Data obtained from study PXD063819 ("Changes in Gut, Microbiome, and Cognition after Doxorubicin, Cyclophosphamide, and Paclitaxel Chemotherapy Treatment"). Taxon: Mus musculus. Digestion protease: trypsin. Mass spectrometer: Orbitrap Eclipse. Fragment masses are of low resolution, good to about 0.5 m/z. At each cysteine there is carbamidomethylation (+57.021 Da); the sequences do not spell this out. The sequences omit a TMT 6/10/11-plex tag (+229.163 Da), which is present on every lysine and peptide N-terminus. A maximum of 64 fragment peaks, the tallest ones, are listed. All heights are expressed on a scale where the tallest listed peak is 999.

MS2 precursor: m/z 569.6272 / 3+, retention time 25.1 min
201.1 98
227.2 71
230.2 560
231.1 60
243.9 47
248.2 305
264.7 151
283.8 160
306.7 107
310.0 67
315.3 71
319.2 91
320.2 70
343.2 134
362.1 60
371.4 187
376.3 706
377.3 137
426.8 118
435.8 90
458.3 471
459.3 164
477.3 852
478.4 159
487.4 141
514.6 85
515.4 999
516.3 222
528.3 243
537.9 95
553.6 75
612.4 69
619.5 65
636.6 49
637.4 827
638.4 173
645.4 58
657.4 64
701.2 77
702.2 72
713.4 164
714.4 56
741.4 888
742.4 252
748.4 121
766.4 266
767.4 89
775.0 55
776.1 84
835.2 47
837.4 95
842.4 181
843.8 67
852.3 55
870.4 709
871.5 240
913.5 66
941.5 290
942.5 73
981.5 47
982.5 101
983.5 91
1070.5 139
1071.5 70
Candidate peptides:
1. LDGPEEAECTK (99%)
Modifications: only the fixed ones; Order not shown by the fragments: none
Peak labels: 315.3 -> a1 | 319.2 -> y3++ | 343.2 -> b1 | 371.4 -> b5++ | 376.3 -> y1 | 377.3 -> y1 isotope | 426.8 -> b6-H2O++ | 435.8 -> b6++ | 458.3 -> b2 | 459.3 -> b2 isotope | 477.3 -> y2 | 478.4 -> y2 isotope | 487.4 -> a3 | 515.4 -> b3 | 516.3 -> b3 isotope | 612.4 -> b4 | 637.4 -> y3 | 638.4 -> y3 isotope | 657.4 -> b10-H2O++ | 741.4 -> b5 | 742.4 -> b5 isotope | 748.4 -> y4-H2O | 766.4 -> y4 | 767.4 -> y4 isotope | 837.4 -> y5 | 870.4 -> b6 | 871.5 -> b6 isotope | 941.5 -> b7 | 942.5 -> b7 isotope | 1070.5 -> b8 | 1071.5 -> b8 isotope